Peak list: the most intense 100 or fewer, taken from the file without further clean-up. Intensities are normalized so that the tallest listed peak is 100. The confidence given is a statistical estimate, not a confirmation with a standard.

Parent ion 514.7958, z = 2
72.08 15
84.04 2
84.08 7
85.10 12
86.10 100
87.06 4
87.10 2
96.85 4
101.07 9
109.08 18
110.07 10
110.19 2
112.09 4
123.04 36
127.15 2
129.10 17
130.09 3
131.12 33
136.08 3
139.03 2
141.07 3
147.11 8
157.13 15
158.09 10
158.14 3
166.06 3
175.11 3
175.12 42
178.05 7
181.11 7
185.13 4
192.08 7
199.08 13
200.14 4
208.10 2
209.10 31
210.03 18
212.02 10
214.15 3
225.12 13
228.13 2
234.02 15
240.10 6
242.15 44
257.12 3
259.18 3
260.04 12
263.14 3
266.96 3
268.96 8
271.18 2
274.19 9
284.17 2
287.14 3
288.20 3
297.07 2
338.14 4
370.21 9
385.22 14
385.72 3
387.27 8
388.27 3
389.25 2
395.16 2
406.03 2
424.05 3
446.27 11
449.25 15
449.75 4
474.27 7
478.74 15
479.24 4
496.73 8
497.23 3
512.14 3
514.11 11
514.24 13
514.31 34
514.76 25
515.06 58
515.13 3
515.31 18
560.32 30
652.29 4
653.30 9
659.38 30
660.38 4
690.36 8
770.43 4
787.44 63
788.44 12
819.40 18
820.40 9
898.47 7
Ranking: {"LQQVNGTIR": "99%"}
Elemental formula: C43H77N15O14; Mass error: -0.4 ppm; Source protein: D-3-phosphoglycerate dehydrogenase (serA, Q9I6H5); Protein positions: 396-404; Species: Pseudomonas aeruginosa; Measured neutral mass: 1027.577 Da; Residues whose order the peaks leave open: L1-Q2
What each peak is: y_1 = 175.12 | y_2 = 288.20 | y_3 = 389.25 | y_4 = 446.27 | y_5 = 560.32 | y_6 = 659.38 | y_7 = 787.44 | b_2 = 242.15 | b_3 = 370.21 | y_1-NH3 = 158.09 | y_2-NH3 = 271.18 | y_7-H2O(2+) = 385.22 | y_8-NH3 = 898.47 | y_8-H2O(2+) = 449.25 | b_2-NH3 = 225.12 | a_2 = 214.15 | internal QV-CO = 200.14 | internal QV = 228.13 | internal QQ = 257.12 | Imm-V = 72.08 | Imm-Q-NH3 = 84.04 | Imm-L/I = 86.10 | Imm-N = 87.06 | Imm-Q = 101.07 | Imm-R-NH3 = 112.09 | Imm-L/I M+1 = 87.10 | y_7-H2O(2+) M+1 = 385.72 | y_8-H2O(2+) M+1 = 449.75 | y_6 M+1 = 660.38 | y_7 M+1 = 788.44

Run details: The analysed material came from Pseudomonas aeruginosa PAO1. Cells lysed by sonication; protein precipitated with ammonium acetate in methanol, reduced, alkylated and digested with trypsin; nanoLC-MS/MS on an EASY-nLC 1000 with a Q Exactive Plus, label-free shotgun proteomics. Sample details: strain: PAO1; material: cell lysate; medium: iron-starvation medium. The enzyme used for digestion was trypsin.